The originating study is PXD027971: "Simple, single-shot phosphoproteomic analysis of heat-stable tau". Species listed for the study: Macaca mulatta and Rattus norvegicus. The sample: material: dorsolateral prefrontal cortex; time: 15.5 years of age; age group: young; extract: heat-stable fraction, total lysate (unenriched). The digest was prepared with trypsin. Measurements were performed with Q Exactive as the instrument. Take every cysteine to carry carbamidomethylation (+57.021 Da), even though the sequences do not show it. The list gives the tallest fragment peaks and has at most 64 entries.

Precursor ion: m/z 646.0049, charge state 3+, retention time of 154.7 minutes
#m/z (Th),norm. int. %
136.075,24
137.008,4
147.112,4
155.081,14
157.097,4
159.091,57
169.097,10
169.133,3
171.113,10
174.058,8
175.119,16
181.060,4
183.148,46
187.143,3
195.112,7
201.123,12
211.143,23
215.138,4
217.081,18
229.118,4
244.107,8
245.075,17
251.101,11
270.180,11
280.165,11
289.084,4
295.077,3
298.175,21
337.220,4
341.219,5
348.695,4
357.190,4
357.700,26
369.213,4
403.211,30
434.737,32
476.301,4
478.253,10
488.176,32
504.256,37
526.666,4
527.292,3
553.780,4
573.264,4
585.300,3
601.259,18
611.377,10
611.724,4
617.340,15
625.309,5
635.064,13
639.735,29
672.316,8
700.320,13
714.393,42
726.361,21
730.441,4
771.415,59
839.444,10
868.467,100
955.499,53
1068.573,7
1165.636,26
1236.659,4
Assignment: DEWGLVAPISPGPLTPMR, probability 99%
PTMs: none | Chemical formula: C88H138N22O25S | Calculated monoisotopic mass: 1934.9924 Da | Precursor mass error: +0.2 ppm | Matched intensity: 80% | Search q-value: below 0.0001 | Neutral mass: 1934.993 Da | Order not shown by the fragments: D1-E2, W3-G4, P16-M17
Assignments: 175.119 y1 | 403.211 y3 | 504.256 y4 | 617.340 y5 | 714.393 y6 | 357.700 y6^2 | 771.415 y7 | 868.467 y8 | 434.737 y8^2 | 955.499 y9 | 478.253 y9^2 | 1068.573 y10 | 1165.636 y11 | 1236.659 y12 | 245.075 b2 | 488.176 b4 | 601.259 b5 | 700.320 b6 | 348.695 y6-H2O^2 | 217.081 a2 | 573.264 a5 | 155.081 internal PG | 169.097 internal AP | 171.113 internal GL | 183.148 internal PI-CO | 187.143 internal LT-CO | 201.123 internal IS | 211.143 internal PI | 215.138 internal LT | 244.107 internal WG | 270.180 internal GLV | 280.165 internal PIS-H2O | 298.175 internal PIS | 341.219 internal GLVA | 357.190 internal WGL | 369.213 internal APIS | 159.091 immonium W